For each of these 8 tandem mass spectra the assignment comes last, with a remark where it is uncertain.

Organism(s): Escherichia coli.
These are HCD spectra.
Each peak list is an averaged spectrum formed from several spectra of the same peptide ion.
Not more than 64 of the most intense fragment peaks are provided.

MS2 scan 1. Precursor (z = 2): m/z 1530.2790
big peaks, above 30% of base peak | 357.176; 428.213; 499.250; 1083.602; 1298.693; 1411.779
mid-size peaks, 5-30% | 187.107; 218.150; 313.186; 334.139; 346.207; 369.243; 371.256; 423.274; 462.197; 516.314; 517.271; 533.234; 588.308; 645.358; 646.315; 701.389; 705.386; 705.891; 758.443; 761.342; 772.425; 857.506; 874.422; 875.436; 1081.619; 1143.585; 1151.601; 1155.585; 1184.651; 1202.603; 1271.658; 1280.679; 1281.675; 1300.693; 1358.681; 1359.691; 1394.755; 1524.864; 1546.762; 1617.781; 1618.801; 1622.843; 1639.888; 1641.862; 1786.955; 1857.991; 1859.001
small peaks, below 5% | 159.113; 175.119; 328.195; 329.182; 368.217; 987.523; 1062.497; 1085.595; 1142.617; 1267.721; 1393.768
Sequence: YGGNPLAC[Carbamidomethyl]AVAGAAFDIINTPEVLEGIQAK
P(correct): 0.90
Fragment ions: y2 at 218.150, y3 at 346.207, y5 at 516.314, y6 at 645.358, y7 at 758.443, y8 at 857.506, y10 at 1083.602, y11 at 1184.651, y12 at 1298.693, y13 at 1411.779, y14 at 1524.864, y15 at 1639.888, y16 at 1786.955, y17 at 1857.991, y3-H2O at 328.195, y3-NH3 at 329.182, y12-H2O at 1280.679, y12-NH3 at 1281.675, y13-H2O at 1393.768, y13-NH3 at 1394.755, int(IQA) at 313.186, int(AFD) at 334.139, int(EGIQ) at 428.213, y17 M+1 at 1859.001

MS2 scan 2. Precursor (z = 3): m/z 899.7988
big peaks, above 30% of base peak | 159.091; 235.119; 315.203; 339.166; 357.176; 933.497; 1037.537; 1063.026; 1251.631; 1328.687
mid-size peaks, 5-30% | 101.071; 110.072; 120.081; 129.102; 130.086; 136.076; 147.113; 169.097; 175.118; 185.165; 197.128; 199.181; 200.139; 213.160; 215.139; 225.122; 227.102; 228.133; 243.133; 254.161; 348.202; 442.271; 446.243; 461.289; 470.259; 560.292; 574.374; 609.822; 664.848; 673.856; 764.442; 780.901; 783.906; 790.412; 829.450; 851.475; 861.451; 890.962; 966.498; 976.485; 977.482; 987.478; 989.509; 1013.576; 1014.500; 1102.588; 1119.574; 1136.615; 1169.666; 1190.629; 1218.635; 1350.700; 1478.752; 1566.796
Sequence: PRPPMPASVWVQ[Deamidated]VDVADSPHLIER
P(correct): 0.99
Fragment ions: y1 at 175.118, y6 at 764.442, y7 at 851.475, y8 at 966.498, y9 at 1037.537, y10 at 1136.615, y11 at 1251.631, y12 at 1350.700, b2 at 254.161, b9 at 933.497, b10 at 1119.574, b10++ at 560.292, b11 at 1218.635, b11++ at 609.822, y14-H2O++ at 780.901, int(PHL) at 348.202, int(PHLI) at 461.289, Imm-H at 110.072, Imm-W at 159.091

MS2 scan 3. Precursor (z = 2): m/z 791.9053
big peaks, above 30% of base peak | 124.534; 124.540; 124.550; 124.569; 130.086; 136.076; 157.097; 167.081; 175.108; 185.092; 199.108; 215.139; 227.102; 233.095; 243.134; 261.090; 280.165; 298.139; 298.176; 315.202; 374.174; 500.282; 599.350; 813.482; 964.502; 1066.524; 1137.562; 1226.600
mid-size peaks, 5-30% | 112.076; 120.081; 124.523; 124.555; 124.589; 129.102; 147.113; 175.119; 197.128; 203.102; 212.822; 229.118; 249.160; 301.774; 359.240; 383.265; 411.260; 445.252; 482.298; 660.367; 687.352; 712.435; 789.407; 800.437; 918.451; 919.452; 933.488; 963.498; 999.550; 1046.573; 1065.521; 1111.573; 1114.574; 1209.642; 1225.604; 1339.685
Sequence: MELYLDTSDVVAVK
P(correct): 0.90
Fragment ions: y1 at 147.113, y9 at 933.488, y10 at 1046.573, y11 at 1209.642, b2 at 261.090, b3 at 374.174, y1-H2O at 129.102, y1-NH3 at 130.086, a2 at 233.095, Imm-Y at 136.076

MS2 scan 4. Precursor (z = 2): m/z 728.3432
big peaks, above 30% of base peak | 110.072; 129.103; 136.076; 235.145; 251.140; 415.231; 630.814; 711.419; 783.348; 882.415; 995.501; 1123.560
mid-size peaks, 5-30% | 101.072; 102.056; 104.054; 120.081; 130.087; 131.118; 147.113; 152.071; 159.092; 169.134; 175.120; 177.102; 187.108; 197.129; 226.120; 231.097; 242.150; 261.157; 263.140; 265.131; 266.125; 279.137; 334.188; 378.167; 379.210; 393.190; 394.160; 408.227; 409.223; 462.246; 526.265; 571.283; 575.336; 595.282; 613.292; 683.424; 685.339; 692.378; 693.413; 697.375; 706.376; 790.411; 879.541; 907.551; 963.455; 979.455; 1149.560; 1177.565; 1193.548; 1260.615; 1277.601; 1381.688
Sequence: YVDVG[Oxidation]ATYYFNK
P(correct): 0.99
Fragment ions: y1 at 147.113, y2 at 261.157, y3 at 408.227, y4 at 571.283, y8 at 979.455, y10 at 1193.548, b2 at 263.140, b3 at 378.167, y1-H2O at 129.103, y1-NH3 at 130.087, a2 at 235.145, Imm-F at 120.081, Imm-Y at 136.076

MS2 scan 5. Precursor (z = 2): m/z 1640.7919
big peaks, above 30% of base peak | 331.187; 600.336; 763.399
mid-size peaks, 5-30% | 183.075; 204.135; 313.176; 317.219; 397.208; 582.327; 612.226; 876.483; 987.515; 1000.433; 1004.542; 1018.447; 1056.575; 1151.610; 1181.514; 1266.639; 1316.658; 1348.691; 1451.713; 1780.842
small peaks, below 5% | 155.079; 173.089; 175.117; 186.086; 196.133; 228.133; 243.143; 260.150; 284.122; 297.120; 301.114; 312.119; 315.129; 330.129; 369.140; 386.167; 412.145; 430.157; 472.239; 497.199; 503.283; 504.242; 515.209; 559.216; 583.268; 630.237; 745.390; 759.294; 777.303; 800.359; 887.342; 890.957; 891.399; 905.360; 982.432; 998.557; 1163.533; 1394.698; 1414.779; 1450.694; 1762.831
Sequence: M[Oxidation]SRTIFCTFLQREAEGQDFQLYPGELGK
P(correct): 0.90
Fragment ions: y2 at 204.135, y3 at 317.219, y5 at 503.283, y6 at 600.336, y7 at 763.399, y8 at 876.483, y9 at 1004.542, y10 at 1151.610, y11 at 1266.639, y12 at 1394.698, y13 at 1451.713, y16 at 1780.842, y6-H2O at 582.327, y7-H2O at 745.390, y9-NH3 at 987.515, y16-H2O at 1762.831, int(PG) at 155.079, int(GQ) at 186.086, int(PGE) at 284.122, int(EGQ-H2O) at 297.120, int(GQD) at 301.114, int(EAE-H2O) at 312.119, int(EGQ) at 315.129, int(EAE) at 330.129, int(AEGQ) at 386.167, int(PGEL) at 397.208, int(EGQD) at 430.157, int(DFQL) at 504.242

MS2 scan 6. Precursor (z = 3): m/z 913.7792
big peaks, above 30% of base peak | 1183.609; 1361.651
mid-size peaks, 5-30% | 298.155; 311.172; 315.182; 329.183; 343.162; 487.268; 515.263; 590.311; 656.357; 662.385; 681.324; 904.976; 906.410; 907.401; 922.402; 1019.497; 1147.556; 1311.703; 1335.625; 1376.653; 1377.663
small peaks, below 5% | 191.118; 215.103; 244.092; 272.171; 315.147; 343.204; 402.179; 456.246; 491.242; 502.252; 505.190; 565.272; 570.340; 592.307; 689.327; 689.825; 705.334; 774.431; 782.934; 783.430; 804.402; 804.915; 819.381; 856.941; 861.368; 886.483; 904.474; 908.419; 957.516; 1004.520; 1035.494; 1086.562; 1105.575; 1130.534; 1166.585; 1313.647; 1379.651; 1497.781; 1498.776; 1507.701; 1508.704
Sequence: YAGM[Oxidation]EM[Oxidation]AKISQWKPEATTNNIAPR
P(correct): 0.90
Fragment ions: y2 at 272.171, y3 at 343.204, y5 at 570.340, y8 at 886.483, y9 at 957.516, y10 at 1086.562, y11 at 1183.609, y11++ at 592.307, y12 at 1311.703, y12++ at 656.357, y13 at 1497.781, y15++ at 856.941, y11-NH3 at 1166.585, y14-NH3++ at 804.915, y16-H2O++ at 904.474, y16-NH3++ at 904.976, y18-NH3++ at 1004.520, int(ISQ-H2O) at 311.172, int(ISQ) at 329.183, int(SQW) at 402.179, int(ISQW) at 515.263, y13 M+1 at 1498.776

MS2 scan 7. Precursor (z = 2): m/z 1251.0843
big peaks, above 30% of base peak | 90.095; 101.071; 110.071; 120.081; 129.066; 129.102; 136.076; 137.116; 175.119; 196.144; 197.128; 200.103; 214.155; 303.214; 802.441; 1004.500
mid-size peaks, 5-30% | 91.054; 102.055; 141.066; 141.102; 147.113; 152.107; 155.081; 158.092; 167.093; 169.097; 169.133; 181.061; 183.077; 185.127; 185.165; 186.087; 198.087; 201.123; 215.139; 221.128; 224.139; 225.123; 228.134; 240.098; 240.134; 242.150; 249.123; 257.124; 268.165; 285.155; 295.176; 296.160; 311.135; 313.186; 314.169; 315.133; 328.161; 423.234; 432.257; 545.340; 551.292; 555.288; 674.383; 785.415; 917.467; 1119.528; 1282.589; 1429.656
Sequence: QLAQQLNM[Oxidation]EFYDSDQEIEKR
P(correct): 0.99
Fragment ions: y1 at 175.119, y2 at 303.214, y3 at 432.257, y4 at 545.340, y5 at 674.383, y6 at 802.441, y7 at 917.467, y8 at 1004.500, y9 at 1119.528, y10 at 1282.589, y11 at 1429.656, b2 at 242.150, b3 at 313.186, y1-NH3 at 158.092, y6-NH3 at 785.415, b2-H2O at 224.139, b2-NH3 at 225.123, b3-H2O at 295.176, b3-NH3 at 296.160, b4-H2O at 423.234, b5-H2O at 551.292, a1 at 101.071, a2 at 214.155, int(LA) at 185.127, int(AQ) at 200.103, int(LN) at 228.134, int(QQ) at 257.124, int(FY) at 311.135, int(AQQ) at 328.161, Imm-E at 102.055, Imm-F at 120.081, Imm-Y at 136.076

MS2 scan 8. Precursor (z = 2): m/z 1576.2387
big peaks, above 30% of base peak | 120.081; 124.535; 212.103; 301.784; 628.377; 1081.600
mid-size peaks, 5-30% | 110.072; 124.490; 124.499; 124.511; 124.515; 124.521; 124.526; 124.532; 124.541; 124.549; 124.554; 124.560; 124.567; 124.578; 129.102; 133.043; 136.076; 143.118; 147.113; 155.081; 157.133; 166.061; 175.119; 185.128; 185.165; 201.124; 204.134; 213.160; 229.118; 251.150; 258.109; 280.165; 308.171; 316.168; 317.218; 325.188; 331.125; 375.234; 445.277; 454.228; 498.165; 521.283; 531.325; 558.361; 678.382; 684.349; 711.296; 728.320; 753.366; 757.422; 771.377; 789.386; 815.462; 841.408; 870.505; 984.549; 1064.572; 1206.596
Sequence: IHGVNYSISSACATS[Phospho]AHCIGNAVEQIQLGK
P(correct): 0.30
Runners-up: IHGVNYSISSACAT[Phospho]SAHCIGNAVEQIQLGK, probability 0.25; IHGVNYSISS[Phospho]ACATSAHCIGNAVEQIQLGK, probability 0.15; IHGVNYSIS[Phospho]SACATSAHCIGNAVEQIQLGK, probability 0.15; another sequence or form, probability 0.15
Fragment ions (top candidate): y1 at 147.113, y2 at 204.134, y3 at 317.218, y4 at 445.277, y5 at 558.361, y7 at 815.462, b2 at 251.150, b3 at 308.171, b5 at 521.283, b6 at 684.349, b7 at 771.377, y1-H2O at 129.102, y10-H2O at 1081.600, b7-H2O at 753.366, Imm-H at 110.072, Imm-Y at 136.076